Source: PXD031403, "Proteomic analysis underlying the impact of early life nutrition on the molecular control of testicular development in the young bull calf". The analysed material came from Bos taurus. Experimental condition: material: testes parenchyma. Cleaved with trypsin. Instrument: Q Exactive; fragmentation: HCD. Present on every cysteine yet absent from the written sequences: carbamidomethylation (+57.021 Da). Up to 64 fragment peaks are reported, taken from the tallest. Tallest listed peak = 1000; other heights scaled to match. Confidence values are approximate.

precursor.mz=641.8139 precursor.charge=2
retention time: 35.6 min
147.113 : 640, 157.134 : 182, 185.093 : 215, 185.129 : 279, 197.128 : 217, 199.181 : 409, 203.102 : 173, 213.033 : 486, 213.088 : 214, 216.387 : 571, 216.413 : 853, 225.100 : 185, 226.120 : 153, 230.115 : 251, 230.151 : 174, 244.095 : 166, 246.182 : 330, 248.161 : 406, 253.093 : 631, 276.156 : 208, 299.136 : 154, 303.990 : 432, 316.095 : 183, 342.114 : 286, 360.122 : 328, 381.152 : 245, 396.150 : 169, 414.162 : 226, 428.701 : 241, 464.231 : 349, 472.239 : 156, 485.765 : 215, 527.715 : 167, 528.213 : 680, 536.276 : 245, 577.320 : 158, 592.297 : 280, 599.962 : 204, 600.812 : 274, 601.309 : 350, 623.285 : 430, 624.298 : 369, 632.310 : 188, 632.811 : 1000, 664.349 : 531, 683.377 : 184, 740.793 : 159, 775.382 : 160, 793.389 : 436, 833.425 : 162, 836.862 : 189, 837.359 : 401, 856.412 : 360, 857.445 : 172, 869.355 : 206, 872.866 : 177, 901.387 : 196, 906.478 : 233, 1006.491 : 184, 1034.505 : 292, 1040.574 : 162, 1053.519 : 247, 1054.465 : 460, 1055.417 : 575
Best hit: QTM[Oxidation]LESLSTEK (almost certain)
Modified residues: oxidation on M3 | Molecular formula: C52H91N13O22S | Calculated mass: 1281.6122 Da | Cleavages seen: 8 of 10 | Order taken from the database: Q1-T2, S8-T9
What each peak is: 147.113 = y1, 276.156 = y2, 464.231 = y4, 577.320 = y5, 664.349 = y6, 793.389 = y7, 906.478 = y8, 1053.519 = y9, 230.115 = b2, 775.382 = y7-18, 213.088 = b2-17, 360.122 = b3-17, 632.811 = p-18^2